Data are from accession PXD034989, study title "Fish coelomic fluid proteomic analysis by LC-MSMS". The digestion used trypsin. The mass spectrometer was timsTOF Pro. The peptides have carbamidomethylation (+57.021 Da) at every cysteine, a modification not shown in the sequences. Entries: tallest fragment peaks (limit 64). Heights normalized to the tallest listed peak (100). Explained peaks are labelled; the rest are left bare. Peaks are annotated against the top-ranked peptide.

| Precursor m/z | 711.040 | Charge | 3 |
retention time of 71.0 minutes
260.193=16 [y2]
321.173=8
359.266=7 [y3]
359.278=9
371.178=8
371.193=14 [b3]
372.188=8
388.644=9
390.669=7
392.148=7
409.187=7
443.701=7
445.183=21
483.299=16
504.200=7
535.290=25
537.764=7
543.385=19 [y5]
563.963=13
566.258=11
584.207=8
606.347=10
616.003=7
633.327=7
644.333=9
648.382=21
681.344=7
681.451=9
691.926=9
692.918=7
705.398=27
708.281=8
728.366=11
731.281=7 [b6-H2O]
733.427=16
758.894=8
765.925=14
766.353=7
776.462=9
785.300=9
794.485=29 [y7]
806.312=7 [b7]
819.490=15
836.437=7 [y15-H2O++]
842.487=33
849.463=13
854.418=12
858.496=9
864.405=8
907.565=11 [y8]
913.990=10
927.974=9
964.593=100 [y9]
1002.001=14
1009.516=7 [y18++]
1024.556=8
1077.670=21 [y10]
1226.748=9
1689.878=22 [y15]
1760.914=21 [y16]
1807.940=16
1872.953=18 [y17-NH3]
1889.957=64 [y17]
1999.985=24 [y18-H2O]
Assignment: LQEACM(ox)GTFIGLNHLAVIK, probability 0.99
PTMs: oxidation on M6 | Monoisotopic mass: 2130.0966 Da | Intensity explained: 43% | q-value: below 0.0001 | Measured neutral mass: 2130.098 Da